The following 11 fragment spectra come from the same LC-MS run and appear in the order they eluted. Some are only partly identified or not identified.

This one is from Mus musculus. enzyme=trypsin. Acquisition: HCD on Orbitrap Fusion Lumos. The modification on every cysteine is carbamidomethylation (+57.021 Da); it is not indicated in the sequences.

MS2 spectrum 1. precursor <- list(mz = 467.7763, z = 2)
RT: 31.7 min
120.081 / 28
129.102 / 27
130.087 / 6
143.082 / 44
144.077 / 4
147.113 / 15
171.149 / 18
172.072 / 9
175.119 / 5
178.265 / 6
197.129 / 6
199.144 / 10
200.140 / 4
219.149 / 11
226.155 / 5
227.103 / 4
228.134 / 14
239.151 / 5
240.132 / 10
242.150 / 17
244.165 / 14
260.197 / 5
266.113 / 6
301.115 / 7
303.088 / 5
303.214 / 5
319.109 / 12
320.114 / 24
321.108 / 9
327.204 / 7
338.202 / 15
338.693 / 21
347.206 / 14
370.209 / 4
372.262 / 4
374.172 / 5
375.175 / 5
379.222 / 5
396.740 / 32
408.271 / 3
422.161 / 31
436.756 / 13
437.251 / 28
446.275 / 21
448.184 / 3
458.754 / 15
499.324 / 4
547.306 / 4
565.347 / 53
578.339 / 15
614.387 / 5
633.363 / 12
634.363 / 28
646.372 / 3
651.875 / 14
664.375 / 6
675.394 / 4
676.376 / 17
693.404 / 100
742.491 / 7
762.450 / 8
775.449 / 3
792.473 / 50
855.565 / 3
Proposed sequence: [Carbamyl]-VVQVYRK, probability 80%
Peak labels: 147.11 is y1 | 303.21 is y2 | 565.35 is y4 | 693.40 is y5 | 347.21 is y5(2+) | 792.47 is y6 | 396.74 is y6(2+) | 143.08 is b1 | 242.15 is b2 | 370.21 is b3 | 129.10 is y1-H2O | 130.09 is y1-NH3 | 676.38 is y5-NH3 | 338.69 is y5-NH3(2+) | 775.45 is y6-NH3 | 200.14 is int(VQ-CO) | 228.13 is int(VQ) | 327.20 is int(VQV)

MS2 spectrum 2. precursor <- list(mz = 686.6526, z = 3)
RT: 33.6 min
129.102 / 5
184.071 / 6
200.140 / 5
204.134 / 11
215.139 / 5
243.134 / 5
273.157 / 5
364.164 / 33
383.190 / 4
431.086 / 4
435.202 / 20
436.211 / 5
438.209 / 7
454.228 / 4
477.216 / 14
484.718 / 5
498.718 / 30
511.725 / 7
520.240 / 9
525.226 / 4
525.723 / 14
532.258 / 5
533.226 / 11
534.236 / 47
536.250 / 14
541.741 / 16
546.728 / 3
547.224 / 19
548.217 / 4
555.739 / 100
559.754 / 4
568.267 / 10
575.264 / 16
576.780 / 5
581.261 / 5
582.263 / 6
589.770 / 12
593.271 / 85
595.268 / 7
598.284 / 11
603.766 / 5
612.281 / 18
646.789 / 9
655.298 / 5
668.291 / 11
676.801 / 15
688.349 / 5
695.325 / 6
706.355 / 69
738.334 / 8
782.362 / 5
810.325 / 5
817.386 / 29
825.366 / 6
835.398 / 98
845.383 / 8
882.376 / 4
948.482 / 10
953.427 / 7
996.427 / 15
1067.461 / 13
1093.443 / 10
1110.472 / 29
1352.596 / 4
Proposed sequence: [Carbamyl]-TGVHHYSGNNIELGTACGK, probability 85%
Peak labels: 204.13 is y2 | 364.16 is y3 | 435.20 is y4 | 536.25 is y5 | 593.27 is y6 | 706.36 is y7 | 835.40 is y8 | 948.48 is y9 | 438.21 is b4 | 575.26 is b5 | 738.33 is b6 | 825.37 is b7 | 996.43 is b9 | 498.72 is b9(2+) | 1110.47 is b10 | 555.74 is b10(2+) | 612.28 is b11(2+) | 1352.60 is b12 | 676.80 is b12(2+) | 129.10 is y1-H2O | 688.35 is y7-H2O | 817.39 is y8-H2O | 184.07 is b2-H2O | 1093.44 is b10-NH3 | 546.73 is b10-H2O(2+) | 547.22 is b10-NH3(2+) | 603.77 is b11-NH3(2+) | 668.29 is b12-NH3(2+) | 273.16 is a3 | 215.14 is int(IE-CO) | 243.13 is int(IE)

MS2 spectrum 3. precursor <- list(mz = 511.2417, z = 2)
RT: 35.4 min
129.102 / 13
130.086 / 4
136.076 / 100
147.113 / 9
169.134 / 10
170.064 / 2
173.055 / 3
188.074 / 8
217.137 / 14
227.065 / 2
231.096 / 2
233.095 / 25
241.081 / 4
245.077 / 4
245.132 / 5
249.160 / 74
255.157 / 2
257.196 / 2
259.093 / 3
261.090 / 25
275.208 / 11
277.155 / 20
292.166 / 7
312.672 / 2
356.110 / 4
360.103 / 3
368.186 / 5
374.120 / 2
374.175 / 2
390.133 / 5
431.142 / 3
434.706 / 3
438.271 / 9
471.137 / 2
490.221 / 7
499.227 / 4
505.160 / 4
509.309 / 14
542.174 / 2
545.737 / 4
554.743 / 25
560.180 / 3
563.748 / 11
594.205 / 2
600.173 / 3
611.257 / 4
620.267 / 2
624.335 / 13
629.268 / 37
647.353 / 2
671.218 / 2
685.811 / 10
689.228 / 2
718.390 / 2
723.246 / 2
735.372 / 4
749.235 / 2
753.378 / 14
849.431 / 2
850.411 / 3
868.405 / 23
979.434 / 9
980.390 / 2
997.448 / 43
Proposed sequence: [Carbamyl]-EMAYHLSK, probability 30%
Peak labels: 147.11 is y1 | 647.35 is y5 | 718.39 is y6 | 849.43 is y7 | 173.06 is b1 | 129.10 is y1-H2O | 130.09 is y1-NH3 | 136.08 is imm(Y)

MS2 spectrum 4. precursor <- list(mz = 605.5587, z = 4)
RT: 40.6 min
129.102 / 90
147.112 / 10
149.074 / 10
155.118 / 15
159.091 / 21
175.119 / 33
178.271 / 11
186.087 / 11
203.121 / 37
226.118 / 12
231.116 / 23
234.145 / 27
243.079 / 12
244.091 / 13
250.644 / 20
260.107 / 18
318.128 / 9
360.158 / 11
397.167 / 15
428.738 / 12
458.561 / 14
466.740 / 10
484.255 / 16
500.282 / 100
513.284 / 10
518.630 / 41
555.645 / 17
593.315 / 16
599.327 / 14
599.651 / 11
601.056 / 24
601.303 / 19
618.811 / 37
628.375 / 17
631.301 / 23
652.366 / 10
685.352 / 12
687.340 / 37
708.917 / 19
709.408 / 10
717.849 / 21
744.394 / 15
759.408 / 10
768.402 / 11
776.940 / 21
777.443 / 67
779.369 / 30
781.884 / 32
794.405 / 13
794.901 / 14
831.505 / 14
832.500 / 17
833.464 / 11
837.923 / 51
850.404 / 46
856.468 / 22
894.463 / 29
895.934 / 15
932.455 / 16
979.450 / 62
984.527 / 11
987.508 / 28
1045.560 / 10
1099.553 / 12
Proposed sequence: KNAMWLSTIHHDQPMKPLDR with an M+1 precursor, probability 99%
Peak labels: 175.12 is y1 | 500.28 is y4 | 250.64 is y4(2+) | 628.38 is y5 | 759.41 is y6 | 856.47 is y7 | 428.74 is y7(2+) | 984.53 is y8 | 1099.55 is y9 | 618.81 is y10(2+) | 687.34 is y11(2+) | 458.56 is y11(3+) | 794.41 is y13(2+) | 837.92 is y14(2+) | 894.46 is y15(2+) | 987.51 is y16(2+) | 631.30 is b5 | 744.39 is b6 | 932.46 is b8 | 466.74 is b8(2+) | 1045.56 is b9 | 717.85 is b12(2+) | 781.88 is b13(2+) | 895.93 is b15(2+) | 484.26 is y8-NH3(2+) | 226.12 is b2-NH3 | 601.06 is prec-NH3(4+) | 186.09 is int(NA) | 244.09 is int(DQ) | 318.13 is int(MW) | 159.09 is imm(W) | 601.30 is prec-NH3(4+) 13C | 794.90 is y13(2+) 13C

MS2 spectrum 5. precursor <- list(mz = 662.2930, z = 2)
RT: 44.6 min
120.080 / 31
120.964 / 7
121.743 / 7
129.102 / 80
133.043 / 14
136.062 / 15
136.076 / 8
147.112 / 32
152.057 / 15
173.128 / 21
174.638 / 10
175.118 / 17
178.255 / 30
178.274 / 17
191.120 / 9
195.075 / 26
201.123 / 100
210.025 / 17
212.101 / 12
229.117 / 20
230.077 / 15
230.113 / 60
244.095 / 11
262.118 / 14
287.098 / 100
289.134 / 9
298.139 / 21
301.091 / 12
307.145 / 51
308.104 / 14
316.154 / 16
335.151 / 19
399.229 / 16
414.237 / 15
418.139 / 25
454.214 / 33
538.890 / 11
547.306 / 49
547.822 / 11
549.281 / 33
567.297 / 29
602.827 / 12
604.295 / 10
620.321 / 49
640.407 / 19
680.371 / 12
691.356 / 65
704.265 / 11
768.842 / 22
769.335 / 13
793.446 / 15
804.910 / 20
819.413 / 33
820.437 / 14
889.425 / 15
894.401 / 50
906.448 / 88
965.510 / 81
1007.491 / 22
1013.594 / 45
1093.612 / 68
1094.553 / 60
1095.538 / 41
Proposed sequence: [Carbamyl]-GEGMSQAATICR, probability 85%
Peak labels: 175.12 is y1 | 335.15 is y2 | 549.28 is y4 | 620.32 is y5 | 691.36 is y6 | 819.41 is y7 | 906.45 is y8 | 230.08 is b2 | 287.10 is b3 | 418.14 is b4 | 704.27 is b7 | 889.43 is y8-NH3 | 133.04 is imm(C(cam))

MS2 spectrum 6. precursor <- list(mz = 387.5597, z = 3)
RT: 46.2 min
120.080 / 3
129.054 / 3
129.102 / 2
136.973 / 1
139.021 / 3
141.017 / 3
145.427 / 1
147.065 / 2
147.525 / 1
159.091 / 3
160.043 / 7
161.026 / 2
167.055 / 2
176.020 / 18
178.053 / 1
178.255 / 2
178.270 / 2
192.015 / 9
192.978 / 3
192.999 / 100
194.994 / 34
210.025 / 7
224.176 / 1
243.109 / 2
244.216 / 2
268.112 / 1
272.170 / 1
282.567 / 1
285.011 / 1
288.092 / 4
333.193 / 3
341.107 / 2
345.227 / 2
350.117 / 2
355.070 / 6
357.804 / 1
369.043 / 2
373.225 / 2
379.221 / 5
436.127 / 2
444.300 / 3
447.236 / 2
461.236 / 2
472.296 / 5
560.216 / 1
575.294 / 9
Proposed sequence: KIMVLGANWK with an M+1 precursor, probability 75%
Peak labels: 333.19 is y2 | 447.24 is y3 | 575.29 is y5 | 373.23 is b3 | 472.30 is b4 | 129.10 is y1-H2O | 224.18 is b2-H2O | 444.30 is a4 | 159.09 is imm(W)

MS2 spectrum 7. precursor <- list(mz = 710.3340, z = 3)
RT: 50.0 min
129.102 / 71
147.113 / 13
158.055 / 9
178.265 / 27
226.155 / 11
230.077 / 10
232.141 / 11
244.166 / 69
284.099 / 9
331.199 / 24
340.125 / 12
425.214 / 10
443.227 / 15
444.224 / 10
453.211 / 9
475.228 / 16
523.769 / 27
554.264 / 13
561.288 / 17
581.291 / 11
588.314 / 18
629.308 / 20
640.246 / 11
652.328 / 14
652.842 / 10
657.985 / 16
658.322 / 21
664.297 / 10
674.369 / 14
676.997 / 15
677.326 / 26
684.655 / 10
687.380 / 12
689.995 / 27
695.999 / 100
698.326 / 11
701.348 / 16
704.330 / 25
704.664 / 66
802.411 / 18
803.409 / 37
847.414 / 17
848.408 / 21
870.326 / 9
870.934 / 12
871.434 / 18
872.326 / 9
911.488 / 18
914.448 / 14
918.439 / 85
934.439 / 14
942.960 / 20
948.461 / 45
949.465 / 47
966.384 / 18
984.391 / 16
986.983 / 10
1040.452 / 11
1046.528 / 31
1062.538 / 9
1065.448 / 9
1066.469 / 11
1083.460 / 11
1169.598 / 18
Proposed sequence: [Carbamyl]-GGSGSHNWGTVKDELTESPK, probability 80%
Peak labels: 147.11 is y1 | 244.17 is y2 | 331.20 is y3 | 561.29 is y5 | 674.37 is y6 | 803.41 is y7 | 918.44 is y8 | 1046.53 is y9 | 523.77 is y9(2+) | 652.33 is y12(2+) | 802.41 is y14(2+) | 870.93 is y15(2+) | 914.45 is y16(2+) | 942.96 is y17(2+) | 657.99 is y18(3+) | 158.06 is b2 | 640.25 is b7 | 984.39 is b10 | 1083.46 is b11 | 129.10 is y1-H2O | 226.16 is y2-H2O | 934.44 is y17-NH3(2+) | 284.10 is b4-H2O | 966.38 is b10-H2O | 1065.45 is b11-H2O | 704.33 is prec-H2O(3+) | 704.66 is prec-NH3(3+) | 444.22 is int(WGTV) | 658.32 is y18(3+) 13C | 871.43 is y15(2+) 13C

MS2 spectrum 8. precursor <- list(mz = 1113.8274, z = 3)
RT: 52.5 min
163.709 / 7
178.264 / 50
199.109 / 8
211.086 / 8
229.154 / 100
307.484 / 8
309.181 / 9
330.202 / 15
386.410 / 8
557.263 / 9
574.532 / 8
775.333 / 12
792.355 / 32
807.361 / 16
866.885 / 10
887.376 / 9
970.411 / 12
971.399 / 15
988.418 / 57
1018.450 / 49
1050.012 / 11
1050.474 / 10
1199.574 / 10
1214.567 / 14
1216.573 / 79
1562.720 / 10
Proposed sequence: KFTDEGNPEPVNNNGYSCVPSDEKNSETPL with an M+1 precursor, probability 85%
Peak labels: 229.15 is y2 | 330.20 is y3 | 1216.57 is y11 | 1562.72 is y14 | 792.36 is b7 | 1018.45 is b9 | 1214.57 is b11 | 807.36 is b15(2+) | 775.33 is b7-NH3 | 199.11 is int(TP)

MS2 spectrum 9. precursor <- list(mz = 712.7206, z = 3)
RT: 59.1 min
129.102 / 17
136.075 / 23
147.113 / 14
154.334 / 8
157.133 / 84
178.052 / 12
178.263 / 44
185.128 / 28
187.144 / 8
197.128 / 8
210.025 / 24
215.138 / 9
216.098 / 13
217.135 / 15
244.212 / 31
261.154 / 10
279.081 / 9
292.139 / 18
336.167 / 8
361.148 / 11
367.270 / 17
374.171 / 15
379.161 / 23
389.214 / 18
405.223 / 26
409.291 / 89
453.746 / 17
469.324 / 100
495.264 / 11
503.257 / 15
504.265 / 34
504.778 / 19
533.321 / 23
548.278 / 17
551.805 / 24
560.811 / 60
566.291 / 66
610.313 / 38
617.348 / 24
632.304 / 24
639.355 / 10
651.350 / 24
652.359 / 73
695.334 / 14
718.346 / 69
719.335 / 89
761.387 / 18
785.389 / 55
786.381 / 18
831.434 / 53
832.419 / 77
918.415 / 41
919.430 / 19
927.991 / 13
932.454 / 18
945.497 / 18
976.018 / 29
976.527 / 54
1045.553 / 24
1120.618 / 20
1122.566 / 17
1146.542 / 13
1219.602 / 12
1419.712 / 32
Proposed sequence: ALPGHLKPFETLLSQ[Deamidated]NQGGK, probability 80%; else ALPGHLKPFETLLSQN[Deamidated]QGGK, probability 15%
Same sequence; the site is what is uncertain.
Peak labels (top candidate): 147.11 is y1 | 261.15 is y3 | 389.21 is y4 | 503.26 is y5 | 632.30 is y6 | 719.34 is y7 | 832.42 is y8 | 945.50 is y9 | 1419.71 is y13 | 927.99 is y17(2+) | 976.53 is y18(2+) | 651.35 is y18(3+) | 185.13 is b2 | 129.10 is y1-H2O | 157.13 is a2 | 292.14 is int(PGH) | 374.17 is int(PFE) | 405.22 is int(LPGH) | 533.32 is int(PGHLK)

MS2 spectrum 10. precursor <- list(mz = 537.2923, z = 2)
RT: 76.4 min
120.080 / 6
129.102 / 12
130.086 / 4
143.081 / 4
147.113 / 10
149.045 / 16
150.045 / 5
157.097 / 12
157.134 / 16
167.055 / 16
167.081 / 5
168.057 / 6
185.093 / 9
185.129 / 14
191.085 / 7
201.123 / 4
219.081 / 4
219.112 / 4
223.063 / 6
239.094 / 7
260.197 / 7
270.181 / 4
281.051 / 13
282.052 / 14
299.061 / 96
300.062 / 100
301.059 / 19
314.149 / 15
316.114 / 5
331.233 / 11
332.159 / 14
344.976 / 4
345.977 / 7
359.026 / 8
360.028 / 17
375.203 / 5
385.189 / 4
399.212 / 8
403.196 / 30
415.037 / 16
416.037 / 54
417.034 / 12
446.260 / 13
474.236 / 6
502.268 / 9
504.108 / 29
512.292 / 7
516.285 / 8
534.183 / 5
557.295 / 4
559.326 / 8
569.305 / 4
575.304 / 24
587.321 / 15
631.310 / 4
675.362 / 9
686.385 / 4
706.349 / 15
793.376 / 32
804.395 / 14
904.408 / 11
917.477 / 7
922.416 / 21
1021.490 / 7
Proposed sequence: [Carbamyl]-ILEYISHR, probability 25%
Peak labels: 399.21 is y3 | 512.29 is y4 | 804.40 is y6 | 917.48 is y7 | 157.10 is b1 | 270.18 is b2 | 675.36 is b5 | 129.10 is a1

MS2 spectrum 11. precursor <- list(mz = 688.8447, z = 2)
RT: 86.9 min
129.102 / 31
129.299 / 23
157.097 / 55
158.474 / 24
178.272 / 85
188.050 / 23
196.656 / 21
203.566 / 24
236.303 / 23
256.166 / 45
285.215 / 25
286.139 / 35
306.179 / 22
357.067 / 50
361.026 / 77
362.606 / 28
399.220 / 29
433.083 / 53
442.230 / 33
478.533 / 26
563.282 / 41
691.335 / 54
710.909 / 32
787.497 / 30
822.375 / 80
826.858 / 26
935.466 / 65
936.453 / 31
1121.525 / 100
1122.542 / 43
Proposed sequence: [Carbamyl]-LVGEIMQETGTR, probability 80%
Peak labels: 563.28 is y5 | 691.34 is y6 | 822.38 is y7 | 935.47 is y8 | 1121.53 is y10 | 157.10 is b1 | 256.17 is b2 | 442.23 is b4 | 129.10 is a1 | 286.14 is int(VGE)